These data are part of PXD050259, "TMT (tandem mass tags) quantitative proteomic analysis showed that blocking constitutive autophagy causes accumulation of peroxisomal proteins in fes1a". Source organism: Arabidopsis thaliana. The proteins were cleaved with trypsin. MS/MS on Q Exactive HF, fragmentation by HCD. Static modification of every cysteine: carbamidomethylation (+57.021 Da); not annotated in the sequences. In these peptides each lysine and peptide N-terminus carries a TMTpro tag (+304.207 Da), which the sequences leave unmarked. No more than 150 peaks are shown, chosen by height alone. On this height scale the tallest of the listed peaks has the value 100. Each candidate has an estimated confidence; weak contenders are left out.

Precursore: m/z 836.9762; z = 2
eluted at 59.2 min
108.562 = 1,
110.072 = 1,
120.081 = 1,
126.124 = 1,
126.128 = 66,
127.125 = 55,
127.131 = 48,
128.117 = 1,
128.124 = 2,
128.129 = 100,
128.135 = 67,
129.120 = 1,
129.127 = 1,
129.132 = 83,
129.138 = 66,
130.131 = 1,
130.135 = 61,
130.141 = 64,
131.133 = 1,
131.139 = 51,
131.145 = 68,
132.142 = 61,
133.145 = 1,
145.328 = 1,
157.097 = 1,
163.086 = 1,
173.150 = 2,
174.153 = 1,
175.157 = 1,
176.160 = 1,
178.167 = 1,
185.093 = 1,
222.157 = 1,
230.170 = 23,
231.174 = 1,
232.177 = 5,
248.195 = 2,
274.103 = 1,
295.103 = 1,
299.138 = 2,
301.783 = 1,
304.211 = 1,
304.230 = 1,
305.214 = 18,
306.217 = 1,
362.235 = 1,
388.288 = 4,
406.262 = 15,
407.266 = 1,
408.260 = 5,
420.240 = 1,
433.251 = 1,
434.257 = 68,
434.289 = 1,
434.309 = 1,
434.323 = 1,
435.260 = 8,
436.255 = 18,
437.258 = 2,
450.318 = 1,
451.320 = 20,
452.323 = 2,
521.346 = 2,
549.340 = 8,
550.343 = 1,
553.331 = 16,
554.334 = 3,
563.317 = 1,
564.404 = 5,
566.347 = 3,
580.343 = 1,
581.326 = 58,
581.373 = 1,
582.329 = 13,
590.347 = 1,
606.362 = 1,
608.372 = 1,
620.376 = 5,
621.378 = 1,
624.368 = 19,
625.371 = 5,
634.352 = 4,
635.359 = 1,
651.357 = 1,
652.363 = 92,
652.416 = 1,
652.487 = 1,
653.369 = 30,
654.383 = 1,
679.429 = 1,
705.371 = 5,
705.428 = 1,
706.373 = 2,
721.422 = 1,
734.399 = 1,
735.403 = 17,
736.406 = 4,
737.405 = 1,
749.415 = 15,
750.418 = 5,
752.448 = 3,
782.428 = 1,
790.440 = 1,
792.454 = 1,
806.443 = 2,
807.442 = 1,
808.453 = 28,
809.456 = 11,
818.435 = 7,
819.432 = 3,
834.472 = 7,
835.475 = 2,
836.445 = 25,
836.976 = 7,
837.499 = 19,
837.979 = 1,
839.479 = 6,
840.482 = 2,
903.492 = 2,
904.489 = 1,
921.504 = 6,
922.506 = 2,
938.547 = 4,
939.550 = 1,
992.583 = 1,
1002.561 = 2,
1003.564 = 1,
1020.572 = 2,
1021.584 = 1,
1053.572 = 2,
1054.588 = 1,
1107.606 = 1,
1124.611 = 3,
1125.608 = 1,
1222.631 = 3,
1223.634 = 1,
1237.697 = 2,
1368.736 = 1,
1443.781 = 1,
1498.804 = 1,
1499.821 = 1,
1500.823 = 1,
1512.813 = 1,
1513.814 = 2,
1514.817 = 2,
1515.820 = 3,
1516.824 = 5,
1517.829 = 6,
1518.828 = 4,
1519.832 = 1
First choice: MIADVSVSDK
How sure: very high, 99%
Formula: C60[13C]14H127N13[15N]4O23S
Monoisotopic mass: 1671.9363 Da
Precursor error: +1.0 ppm
Matched intensity: 63%
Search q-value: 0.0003
Assigned peaks:
128.129  reporter
129.132  reporter
131.145  reporter
128.135  reporter
126.128  reporter
129.138  reporter
130.141  reporter
130.135  reporter
132.142  reporter
127.125  reporter
131.139  reporter
127.131  reporter
451.320  y1
436.255  b1
305.214  intact tag
735.403  b4
549.340  b2
836.976  precursor++
834.472  b5
921.504  b6
839.479  y5
408.260  a1
620.376  b3
938.547  y6
736.406  b4 isotope
566.347  y2
752.448  y4
1124.611  y8
1222.631  b9
1053.572  y7
1002.561  b7-H2O
903.492  b6-H2O
437.258  b1 isotope
521.346  a2
452.323  y1 isotope
128.124  reporter
1020.572  b7
835.475  b5 isotope
1237.697  y9
922.506  b6 isotope
840.482  y5 isotope
434.289  y1-NH3
133.145  reporter
130.131  reporter
550.343  b2 isotope
1223.634  b9 isotope
129.127  reporter
126.124  reporter
939.550  y6 isotope
1003.564  b7-H2O isotope
306.217  intact tag isotope
1107.606  b8
131.133  reporter
420.240  y5++
1125.608  y8 isotope
904.489  b6-H2O isotope
621.378  b3 isotope
737.405  b4 2nd isotope
992.583  a7
1021.584  b7 isotope